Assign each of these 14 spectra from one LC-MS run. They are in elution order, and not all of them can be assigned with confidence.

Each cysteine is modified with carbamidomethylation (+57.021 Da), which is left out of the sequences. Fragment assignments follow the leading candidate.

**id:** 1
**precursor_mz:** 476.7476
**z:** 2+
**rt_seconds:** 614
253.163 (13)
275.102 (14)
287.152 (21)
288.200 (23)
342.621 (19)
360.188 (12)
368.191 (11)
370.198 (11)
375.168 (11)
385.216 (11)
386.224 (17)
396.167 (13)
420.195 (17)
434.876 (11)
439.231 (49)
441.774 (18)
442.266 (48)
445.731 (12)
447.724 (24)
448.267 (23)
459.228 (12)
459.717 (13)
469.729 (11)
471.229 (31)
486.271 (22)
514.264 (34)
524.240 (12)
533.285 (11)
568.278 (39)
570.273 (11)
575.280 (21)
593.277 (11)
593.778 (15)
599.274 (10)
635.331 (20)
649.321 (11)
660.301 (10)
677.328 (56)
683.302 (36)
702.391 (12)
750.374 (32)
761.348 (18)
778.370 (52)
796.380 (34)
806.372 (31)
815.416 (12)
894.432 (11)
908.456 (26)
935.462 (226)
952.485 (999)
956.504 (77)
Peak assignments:
parent: 952.49
b5: 677.33
b6: 778.37
y3: 439.23
y4: 568.28
y5: 683.30
y6: 796.38
b4: 514.26
a4: 486.27
b6-NH3: 761.35
b2-NH3: 253.16
b3-NH3: 368.19
b3: 385.22
b5-NH3: 660.30
Candidate peptides:
  RIDEYTR (0.99)

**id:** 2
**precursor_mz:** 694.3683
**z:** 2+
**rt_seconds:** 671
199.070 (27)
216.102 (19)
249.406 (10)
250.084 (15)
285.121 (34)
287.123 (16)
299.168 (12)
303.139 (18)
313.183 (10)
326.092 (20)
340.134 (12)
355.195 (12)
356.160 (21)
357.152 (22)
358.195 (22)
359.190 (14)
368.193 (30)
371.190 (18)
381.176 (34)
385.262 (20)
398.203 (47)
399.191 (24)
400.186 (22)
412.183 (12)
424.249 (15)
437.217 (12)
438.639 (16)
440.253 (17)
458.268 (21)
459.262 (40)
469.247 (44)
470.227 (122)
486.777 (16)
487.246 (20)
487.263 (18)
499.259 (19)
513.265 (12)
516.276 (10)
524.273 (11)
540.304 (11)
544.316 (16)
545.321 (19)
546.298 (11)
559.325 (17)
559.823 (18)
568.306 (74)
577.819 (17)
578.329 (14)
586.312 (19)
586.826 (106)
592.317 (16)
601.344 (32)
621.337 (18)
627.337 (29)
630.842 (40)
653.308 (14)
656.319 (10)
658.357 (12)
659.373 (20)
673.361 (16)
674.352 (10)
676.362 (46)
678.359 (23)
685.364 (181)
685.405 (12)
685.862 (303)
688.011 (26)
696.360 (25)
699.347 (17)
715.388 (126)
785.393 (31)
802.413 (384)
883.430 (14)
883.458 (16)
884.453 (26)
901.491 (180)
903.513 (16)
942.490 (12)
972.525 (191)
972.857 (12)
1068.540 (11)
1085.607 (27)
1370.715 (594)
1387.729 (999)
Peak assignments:
parent: 1387.73
y9: 802.41
parent-NH3^2: 685.86
y11: 972.53
parent-H2O^2: 685.36
y10: 901.49
y8: 715.39
b5-NH3: 470.23
y13^2: 586.83
b6-H2O: 568.31
b4-H2O: 398.20
b5-H2O: 469.25
b3-H2O: 285.12
y6: 601.34
y9-NH3: 785.39
y12: 1085.61
b2-NH3: 199.07
y10-NH3: 884.45
b4-NH3: 399.19
y8^2: 358.20
b5: 487.25
b6: 586.31
y14-H2O^2: 621.34
y13-H2O^2: 577.82
y5: 544.32
b7: 673.36
y10-H2O: 883.46
int SSIA: 359.19
b11-H2O: 883.43
y7: 658.36
b7-NH3: 656.32
Candidate peptides:
  QSSIAVSGGGGPSKR (0.99)

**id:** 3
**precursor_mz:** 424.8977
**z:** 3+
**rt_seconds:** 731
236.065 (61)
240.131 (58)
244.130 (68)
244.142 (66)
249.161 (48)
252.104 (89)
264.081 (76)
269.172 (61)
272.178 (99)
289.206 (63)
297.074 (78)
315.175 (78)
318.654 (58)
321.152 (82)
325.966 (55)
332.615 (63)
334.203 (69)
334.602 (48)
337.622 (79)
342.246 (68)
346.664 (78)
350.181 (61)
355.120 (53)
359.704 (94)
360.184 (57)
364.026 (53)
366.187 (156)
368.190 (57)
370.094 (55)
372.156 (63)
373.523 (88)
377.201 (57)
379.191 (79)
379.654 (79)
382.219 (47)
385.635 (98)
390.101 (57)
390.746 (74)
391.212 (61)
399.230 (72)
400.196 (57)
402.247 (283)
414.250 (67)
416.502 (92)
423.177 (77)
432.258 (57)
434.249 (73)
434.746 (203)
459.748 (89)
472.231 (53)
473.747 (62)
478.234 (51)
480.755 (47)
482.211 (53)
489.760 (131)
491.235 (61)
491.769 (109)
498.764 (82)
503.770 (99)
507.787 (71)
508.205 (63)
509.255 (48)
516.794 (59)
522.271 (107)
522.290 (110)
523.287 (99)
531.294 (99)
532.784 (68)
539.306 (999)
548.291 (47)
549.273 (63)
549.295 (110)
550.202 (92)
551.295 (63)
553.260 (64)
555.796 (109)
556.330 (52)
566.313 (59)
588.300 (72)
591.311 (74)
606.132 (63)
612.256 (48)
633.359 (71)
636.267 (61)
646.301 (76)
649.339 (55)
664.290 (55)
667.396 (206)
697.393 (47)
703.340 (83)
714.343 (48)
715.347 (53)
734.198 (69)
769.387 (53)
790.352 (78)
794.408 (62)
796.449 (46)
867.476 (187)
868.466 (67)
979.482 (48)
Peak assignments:
y4: 539.31
y3: 402.25
y5: 667.40
y7: 867.48
y8-H2O^2: 489.76
y4-NH3: 522.27
y8^2: 498.76
y7^2: 434.25
y5^2: 334.20
a2: 249.16
y8-NH3: 979.48
y6: 796.45
Candidate peptides:
  YLEAEKHNLR (0.99)

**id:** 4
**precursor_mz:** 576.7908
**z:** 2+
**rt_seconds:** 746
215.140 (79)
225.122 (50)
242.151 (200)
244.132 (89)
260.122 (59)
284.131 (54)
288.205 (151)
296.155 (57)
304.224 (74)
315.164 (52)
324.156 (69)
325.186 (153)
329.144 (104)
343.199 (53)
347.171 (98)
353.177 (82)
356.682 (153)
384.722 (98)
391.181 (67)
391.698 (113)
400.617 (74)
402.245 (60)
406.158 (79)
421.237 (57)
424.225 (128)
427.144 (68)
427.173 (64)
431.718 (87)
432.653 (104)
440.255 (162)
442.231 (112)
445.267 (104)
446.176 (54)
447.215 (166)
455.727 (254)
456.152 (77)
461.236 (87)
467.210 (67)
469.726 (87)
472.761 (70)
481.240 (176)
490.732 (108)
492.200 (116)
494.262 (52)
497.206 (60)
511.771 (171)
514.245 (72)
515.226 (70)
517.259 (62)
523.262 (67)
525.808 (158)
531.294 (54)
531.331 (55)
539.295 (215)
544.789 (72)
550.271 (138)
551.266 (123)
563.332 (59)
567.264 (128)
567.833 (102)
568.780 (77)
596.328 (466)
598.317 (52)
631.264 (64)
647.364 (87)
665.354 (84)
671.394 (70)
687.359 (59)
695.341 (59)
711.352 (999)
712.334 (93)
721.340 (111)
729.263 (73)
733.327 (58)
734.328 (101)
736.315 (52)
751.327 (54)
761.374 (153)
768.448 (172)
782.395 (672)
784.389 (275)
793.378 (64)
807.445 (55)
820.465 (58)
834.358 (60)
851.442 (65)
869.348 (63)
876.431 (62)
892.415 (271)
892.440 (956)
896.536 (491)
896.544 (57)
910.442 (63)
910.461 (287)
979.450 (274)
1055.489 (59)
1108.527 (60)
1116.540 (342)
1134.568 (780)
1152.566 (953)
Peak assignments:
y6: 711.35
y8-H2O: 892.44
parent: 1152.57
y7: 782.40
y5: 596.33
y8^2: 455.73
y4: 539.30
y8-NH3^2: 447.22
y2: 288.21
b4-H2O: 424.23
y7^2: 391.70
b4: 442.23
y6-H2O^2: 347.17
b3-H2O: 353.18
a2: 215.14
y8: 910.44
y3: 402.25
b7-H2O: 733.33
b7: 751.33
a3: 343.20
b2-H2O: 225.12
Candidate peptides:
  ELQADGHNIR (0.99)

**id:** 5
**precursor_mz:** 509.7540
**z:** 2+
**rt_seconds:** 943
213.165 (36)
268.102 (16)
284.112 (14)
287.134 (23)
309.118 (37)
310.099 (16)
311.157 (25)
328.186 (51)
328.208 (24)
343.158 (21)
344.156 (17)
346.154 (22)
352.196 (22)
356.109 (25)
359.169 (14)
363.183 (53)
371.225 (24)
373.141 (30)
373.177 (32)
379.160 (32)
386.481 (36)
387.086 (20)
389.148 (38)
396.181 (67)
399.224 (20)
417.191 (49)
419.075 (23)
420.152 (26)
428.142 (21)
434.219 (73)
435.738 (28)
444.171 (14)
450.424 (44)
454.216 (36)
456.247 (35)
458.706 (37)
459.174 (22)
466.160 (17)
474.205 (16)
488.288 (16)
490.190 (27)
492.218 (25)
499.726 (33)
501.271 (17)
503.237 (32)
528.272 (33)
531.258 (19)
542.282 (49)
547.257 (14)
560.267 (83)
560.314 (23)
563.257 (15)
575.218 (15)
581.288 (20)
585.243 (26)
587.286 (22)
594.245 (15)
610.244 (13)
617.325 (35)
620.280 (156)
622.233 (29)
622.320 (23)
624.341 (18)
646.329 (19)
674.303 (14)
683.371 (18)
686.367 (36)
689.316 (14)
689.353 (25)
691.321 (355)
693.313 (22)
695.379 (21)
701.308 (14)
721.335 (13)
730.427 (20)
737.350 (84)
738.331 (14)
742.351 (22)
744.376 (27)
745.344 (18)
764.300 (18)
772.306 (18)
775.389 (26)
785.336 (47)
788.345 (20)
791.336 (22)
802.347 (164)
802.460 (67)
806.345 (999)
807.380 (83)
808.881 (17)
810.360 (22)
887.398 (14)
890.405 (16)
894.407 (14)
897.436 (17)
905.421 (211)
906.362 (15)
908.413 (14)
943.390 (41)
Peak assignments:
y8: 806.35
y7: 691.32
y9: 905.42
y6: 620.28
y4: 434.22
y3: 363.18
b3: 328.19
y4-NH3: 417.19
int EAGM: 389.15
b5: 456.25
y3-NH3: 346.15
b4: 399.22
y8-H2O: 788.35
y5: 563.26
y7-NH3: 674.30
y9-H2O: 887.40
Candidate peptides:
  IVDAGEAGMR (0.99)

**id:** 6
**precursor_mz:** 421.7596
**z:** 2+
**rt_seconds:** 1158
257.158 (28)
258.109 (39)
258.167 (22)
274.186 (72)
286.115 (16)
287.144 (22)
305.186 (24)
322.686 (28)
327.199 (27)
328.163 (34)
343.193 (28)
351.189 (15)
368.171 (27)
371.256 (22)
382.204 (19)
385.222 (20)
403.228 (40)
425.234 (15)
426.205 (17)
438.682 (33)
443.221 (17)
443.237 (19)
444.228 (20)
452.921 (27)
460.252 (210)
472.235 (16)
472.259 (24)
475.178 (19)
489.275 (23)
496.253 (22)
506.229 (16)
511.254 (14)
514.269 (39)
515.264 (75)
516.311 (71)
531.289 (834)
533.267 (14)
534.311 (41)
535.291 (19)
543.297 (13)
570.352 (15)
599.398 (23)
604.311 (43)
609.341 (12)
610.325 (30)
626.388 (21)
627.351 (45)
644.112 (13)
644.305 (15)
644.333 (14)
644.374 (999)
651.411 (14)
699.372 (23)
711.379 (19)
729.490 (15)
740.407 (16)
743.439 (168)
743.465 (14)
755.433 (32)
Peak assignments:
y6: 644.37
y5: 531.29
y4: 460.25
y7: 743.44
y2: 274.19
y6-NH3: 627.35
y3: 403.23
y5-NH3: 514.27
int AGE: 258.11
y2-NH3: 257.16
y6^2: 322.69
y3-H2O: 385.22
y4-NH3: 443.22
Candidate peptides:
  VVIAGEVR (0.99)

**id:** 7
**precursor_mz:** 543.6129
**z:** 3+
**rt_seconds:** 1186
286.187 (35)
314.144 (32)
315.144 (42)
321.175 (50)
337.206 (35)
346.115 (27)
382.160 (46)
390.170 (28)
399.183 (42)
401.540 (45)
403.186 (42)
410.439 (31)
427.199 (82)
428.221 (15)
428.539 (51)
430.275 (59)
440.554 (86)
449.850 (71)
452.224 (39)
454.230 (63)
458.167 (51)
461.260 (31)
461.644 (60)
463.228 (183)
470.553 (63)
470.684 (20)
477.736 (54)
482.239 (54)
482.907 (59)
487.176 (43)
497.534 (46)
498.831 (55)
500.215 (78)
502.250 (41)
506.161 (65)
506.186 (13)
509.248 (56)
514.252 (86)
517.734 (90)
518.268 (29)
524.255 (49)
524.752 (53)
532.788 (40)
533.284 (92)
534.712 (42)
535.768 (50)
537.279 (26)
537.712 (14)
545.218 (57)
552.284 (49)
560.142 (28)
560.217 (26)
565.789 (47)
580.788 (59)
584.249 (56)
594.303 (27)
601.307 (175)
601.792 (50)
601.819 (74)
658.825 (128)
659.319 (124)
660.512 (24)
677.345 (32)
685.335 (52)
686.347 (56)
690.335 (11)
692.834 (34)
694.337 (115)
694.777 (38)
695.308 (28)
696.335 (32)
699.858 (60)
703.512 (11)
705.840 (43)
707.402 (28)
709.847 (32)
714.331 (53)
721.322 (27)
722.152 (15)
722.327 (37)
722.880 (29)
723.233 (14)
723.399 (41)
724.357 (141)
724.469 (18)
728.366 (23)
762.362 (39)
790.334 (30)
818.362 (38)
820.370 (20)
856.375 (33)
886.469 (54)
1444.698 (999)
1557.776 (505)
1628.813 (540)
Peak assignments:
y12: 1444.70
parent: 1628.81
y13: 1557.78
y11^3: 463.23
y9^2: 601.31
y10^2: 658.83
y11^2: 694.34
y12^3: 482.24
y8-NH3^2 13C: 524.75
y12-NH3^2: 714.33
y11-H2O^2: 685.34
y8-NH3^2: 524.26
y8^2: 532.79
y5-NH3: 721.32
b5: 428.22
Candidate peptides:
  ALGADHVINYREDR (0.90)

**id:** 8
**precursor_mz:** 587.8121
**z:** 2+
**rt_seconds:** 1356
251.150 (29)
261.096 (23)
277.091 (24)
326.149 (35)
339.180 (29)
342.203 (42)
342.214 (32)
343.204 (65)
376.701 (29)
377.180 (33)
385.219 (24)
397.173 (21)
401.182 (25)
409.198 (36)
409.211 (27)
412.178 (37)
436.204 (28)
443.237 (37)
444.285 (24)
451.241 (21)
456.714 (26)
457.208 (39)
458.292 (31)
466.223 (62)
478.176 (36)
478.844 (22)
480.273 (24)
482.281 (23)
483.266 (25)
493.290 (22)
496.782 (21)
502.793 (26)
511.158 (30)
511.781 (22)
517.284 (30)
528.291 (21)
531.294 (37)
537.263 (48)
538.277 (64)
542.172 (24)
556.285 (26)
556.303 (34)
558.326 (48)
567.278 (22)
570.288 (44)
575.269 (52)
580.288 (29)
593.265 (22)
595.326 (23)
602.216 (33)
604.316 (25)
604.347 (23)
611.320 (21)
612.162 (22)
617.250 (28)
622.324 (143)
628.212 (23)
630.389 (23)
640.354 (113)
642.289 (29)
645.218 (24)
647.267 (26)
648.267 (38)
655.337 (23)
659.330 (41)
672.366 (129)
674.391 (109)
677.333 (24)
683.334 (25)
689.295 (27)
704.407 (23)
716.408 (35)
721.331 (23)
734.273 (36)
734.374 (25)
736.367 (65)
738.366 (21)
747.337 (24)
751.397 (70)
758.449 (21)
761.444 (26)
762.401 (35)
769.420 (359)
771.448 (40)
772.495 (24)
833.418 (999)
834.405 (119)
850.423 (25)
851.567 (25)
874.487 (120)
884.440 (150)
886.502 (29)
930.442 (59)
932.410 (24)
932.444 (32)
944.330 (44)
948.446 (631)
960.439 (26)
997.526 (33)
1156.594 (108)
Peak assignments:
y7: 833.42
y8: 948.45
y7-CH4SO: 769.42
y5: 622.32
y6-CH4SO: 672.37
y6: 736.37
y8-H2O: 930.44
y5-CH4SO: 558.33
b3: 342.20
int PNN: 326.15
y5-H2O: 604.32
y4-CH4SO: 444.29
Candidate peptides:
  LLDPNNM(ox)TLK (0.90)

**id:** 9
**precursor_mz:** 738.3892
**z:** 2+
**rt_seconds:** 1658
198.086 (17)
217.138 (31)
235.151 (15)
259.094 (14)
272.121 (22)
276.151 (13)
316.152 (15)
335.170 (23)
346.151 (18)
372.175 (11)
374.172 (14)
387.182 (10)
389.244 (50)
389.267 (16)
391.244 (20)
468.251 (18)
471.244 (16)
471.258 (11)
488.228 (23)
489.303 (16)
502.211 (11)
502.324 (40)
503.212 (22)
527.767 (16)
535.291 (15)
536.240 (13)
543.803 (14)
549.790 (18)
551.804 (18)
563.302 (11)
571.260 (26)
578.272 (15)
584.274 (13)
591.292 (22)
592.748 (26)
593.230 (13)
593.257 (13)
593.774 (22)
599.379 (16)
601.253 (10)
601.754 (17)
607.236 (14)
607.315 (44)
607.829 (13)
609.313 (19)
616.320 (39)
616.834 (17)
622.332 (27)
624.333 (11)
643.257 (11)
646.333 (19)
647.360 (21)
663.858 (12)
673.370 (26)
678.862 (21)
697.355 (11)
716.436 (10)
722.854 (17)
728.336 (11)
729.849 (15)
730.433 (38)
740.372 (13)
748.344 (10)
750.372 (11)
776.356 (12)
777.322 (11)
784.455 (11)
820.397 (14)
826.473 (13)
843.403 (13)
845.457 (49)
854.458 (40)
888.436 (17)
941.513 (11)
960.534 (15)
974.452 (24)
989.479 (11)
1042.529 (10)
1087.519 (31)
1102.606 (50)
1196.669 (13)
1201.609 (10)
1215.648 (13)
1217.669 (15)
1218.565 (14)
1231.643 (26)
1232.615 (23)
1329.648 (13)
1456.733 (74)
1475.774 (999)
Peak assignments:
y3: 389.24
y9: 1102.61
y7: 845.46
y10-H2O^2: 607.32
y4: 502.32
y10^2: 616.32
y6: 730.43
a2: 217.14
b9: 1087.52
y10: 1231.64
b8: 974.45
b4: 503.21
y9^2: 551.80
b3: 374.17
y2: 276.15
b11: 1329.65
y11-H2O^2: 663.86
b6-H2O: 728.34
Candidate peptides:
  MIEEKDVEIIEK (0.99)

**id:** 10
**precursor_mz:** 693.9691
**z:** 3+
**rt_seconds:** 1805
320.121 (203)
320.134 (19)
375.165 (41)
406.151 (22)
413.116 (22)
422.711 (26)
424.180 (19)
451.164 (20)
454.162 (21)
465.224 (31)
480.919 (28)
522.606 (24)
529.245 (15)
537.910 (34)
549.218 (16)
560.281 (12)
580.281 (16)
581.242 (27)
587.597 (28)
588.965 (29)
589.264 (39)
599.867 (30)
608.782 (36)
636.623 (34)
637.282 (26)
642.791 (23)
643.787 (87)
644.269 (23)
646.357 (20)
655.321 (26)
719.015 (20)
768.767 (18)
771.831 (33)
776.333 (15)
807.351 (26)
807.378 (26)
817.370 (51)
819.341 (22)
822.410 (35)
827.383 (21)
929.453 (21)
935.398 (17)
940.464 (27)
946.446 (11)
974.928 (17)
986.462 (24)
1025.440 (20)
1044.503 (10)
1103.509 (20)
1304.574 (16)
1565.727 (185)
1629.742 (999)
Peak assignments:
y15: 1629.74
b3: 320.12
y15-CH4SO: 1565.73
y12^2: 643.79
y8^2: 465.22
y9: 986.46
int PM(ox)VAND: 644.27
y8: 929.45
b4: 451.16
Candidate peptides:
  GDFMPM(ox)VANDGPHYGDNVK (0.75)
  GDFM(ox)PMVANDGPHYGDNVK (0.15)
The doubt is over which residue is modified.

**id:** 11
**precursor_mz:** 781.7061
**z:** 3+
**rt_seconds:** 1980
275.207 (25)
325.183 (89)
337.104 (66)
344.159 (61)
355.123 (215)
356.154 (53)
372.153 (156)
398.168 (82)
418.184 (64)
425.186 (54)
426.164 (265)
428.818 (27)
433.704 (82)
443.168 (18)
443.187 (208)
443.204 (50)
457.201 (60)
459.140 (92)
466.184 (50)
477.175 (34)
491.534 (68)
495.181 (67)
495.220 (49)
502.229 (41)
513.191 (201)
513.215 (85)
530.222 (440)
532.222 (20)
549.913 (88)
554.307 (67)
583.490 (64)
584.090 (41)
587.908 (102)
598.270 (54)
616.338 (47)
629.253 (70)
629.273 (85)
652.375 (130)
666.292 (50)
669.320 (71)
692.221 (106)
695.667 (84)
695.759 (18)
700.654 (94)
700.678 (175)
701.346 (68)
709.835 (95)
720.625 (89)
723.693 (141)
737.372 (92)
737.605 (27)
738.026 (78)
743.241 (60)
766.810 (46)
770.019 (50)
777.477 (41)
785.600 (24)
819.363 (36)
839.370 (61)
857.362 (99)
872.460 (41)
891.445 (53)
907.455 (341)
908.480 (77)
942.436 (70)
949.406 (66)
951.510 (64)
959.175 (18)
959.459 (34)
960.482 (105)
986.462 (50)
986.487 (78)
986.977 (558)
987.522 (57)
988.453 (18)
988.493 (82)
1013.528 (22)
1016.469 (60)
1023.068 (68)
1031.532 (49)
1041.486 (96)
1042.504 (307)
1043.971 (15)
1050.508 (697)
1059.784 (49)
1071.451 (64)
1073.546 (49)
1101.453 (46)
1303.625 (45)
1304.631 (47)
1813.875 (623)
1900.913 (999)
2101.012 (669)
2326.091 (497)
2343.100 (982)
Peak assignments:
y17: 1900.91
parent: 2343.10
y19^2: 1050.51
y16: 1813.88
b5: 530.22
y16^2: 907.46
b4-NH3: 426.16
b3-NH3: 355.12
b4: 443.19
b5-NH3: 513.19
y19^3: 700.68
b3: 372.15
y5: 652.38
y19-H2O^2: 1041.49
y12^2: 709.84
y18^2: 986.49
y17-NH3^2: 942.44
a3: 344.16
b4-H2O: 425.19
y11 13C: 1304.63
y11: 1303.63
a5: 502.23
y7: 872.46
y2: 275.21
Candidate peptides:
  DQQASPQVADCIASGYDYVKK (0.90)

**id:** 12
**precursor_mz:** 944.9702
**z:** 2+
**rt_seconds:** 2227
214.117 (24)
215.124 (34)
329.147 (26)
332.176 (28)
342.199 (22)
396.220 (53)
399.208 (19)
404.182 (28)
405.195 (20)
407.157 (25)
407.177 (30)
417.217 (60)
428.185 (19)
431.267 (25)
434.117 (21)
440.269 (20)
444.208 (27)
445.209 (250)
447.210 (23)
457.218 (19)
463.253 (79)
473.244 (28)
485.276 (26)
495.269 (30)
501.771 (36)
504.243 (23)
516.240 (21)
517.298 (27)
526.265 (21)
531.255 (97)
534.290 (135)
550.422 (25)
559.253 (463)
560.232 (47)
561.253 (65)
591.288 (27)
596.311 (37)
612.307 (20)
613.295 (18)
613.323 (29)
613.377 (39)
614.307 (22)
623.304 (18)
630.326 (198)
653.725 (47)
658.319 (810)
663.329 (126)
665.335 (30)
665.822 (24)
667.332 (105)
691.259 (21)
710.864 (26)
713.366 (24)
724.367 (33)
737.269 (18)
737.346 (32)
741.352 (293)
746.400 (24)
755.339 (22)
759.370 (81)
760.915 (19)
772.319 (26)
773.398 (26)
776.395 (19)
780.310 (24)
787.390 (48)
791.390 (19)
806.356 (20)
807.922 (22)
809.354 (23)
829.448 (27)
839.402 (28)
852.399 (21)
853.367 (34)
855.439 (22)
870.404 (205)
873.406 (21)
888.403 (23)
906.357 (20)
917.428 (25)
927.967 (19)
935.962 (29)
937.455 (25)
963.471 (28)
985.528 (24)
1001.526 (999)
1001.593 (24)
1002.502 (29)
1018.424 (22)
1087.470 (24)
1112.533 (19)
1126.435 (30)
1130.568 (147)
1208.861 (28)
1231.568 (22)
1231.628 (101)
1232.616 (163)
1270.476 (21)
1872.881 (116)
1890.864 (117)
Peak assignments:
y10: 1001.53
b6: 658.32
b5: 559.25
b7-H2O: 741.35
b4: 445.21
b8-H2O: 870.40
a6: 630.33
y11: 1130.57
y5: 534.29
y6: 663.33
y12: 1231.63
a5: 531.26
b7: 759.37
y4: 463.25
a4: 417.22
parent-H2O^2: 935.96
int NVTE: 444.21
y8-H2O: 829.45
int EAQ: 329.15
int VN: 214.12
b8: 888.40
y16^2: 807.92
b4-NH3: 428.19
Candidate peptides:
  (pyro)-QYAVNVTEPGAIEAQSTK (0.99)

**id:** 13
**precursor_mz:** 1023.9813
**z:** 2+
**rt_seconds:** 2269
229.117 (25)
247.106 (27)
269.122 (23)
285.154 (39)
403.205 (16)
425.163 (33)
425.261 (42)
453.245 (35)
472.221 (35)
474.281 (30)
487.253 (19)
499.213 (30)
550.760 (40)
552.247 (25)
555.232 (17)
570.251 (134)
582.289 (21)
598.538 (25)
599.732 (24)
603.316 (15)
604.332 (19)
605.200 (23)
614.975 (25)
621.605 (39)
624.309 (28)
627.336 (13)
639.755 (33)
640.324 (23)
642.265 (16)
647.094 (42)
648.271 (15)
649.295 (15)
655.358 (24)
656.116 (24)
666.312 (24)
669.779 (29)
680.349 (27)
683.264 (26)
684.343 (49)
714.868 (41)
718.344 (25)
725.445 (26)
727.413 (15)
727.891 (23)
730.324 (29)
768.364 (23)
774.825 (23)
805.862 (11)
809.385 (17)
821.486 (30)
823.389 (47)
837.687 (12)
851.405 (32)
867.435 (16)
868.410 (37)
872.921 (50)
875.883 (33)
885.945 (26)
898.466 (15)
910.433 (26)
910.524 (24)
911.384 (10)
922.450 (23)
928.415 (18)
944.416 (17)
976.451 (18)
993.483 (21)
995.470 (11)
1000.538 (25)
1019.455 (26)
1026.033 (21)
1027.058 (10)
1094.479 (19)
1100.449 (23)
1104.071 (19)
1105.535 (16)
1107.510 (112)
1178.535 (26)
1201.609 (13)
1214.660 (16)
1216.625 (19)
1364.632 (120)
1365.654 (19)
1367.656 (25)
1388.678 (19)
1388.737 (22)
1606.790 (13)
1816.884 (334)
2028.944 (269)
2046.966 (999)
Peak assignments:
parent: 2046.97
y16: 1816.88
b6: 570.25
y11: 1364.63
y9: 1107.51
int PNGAI: 453.25
b4-NH3: 425.16
b8-H2O: 851.41
b5: 499.21
y10: 1178.54
y6: 718.34
b6-H2O: 552.25
b7-NH3: 666.31
int PNG: 269.12
b9-H2O: 922.45
y8: 993.48
y8-NH3: 976.45
y5: 603.32
Candidate peptides:
  TEPNGAIWANQFDNTVNR (0.99)

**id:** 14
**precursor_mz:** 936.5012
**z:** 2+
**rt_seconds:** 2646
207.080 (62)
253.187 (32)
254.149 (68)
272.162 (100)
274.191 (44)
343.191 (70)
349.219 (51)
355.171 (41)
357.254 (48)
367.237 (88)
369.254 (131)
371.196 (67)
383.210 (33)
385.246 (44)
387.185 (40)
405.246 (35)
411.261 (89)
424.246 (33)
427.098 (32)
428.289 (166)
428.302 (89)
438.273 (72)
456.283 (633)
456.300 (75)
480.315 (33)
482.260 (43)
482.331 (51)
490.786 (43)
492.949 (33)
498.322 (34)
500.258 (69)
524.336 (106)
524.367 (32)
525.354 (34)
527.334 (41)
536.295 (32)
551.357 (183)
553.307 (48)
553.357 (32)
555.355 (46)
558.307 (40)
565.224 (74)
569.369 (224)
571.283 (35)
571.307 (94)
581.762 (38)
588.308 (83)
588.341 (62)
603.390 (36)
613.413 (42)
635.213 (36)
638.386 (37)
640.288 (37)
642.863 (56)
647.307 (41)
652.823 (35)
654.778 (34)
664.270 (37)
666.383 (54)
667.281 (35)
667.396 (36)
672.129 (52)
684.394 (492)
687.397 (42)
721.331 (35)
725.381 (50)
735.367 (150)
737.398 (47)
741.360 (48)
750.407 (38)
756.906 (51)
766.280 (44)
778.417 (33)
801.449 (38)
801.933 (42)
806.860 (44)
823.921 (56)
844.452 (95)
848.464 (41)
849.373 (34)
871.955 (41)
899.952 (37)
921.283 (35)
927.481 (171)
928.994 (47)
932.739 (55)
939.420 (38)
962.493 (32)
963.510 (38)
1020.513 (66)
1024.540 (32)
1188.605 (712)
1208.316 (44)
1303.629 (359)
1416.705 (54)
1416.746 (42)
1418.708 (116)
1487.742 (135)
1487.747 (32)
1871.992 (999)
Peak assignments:
parent: 1871.99
y11: 1188.61
b5: 456.28
b7: 684.39
y12: 1303.63
b6: 569.37
b6-H2O: 551.36
parent-H2O^2: 927.48
a5: 428.29
y6: 735.37
b3: 272.16
y16^2: 844.45
b4-H2O: 367.24
y5: 588.31
b5-H2O: 438.27
b3-H2O: 254.15
y9: 1020.51
b7-H2O: 666.38
y13: 1416.71
y2: 274.19
b4: 385.25
y7: 848.46
y5-NH3: 571.28
b11: 1024.54
y14: 1487.75
Candidate peptides:
  LASIAIDPAGDIFGQEVR (0.99)

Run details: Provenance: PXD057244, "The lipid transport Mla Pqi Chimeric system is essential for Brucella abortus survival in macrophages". Sample: Brucella abortus. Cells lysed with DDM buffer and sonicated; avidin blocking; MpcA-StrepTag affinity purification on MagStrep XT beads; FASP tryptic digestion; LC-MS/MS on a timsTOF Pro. The digesting enzyme was trypsin. MS instrument: timsTOF Pro.